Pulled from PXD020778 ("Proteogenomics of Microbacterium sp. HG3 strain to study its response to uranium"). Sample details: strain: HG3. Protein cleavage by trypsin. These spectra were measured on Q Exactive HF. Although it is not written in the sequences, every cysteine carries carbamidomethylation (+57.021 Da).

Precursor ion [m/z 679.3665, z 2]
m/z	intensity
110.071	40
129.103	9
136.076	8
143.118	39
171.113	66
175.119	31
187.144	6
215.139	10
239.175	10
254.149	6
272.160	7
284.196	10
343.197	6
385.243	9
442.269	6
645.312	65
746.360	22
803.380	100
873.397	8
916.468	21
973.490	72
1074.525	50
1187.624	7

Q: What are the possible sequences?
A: VALTGLGTPNQMR
Probability: 0.99

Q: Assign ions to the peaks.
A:
803.380: y7
973.490: y9
171.113: b2
645.312: y5
1074.525: y10
143.118: a2
175.119: y1
746.360: y6
916.468: y8
284.196: b3
215.139: int. LT
385.243: b4
272.160: int. LTG
1187.624: y11
254.149: int. LTG-H2O
187.144: int. LT-CO
442.269: b5
343.197: int. ALTG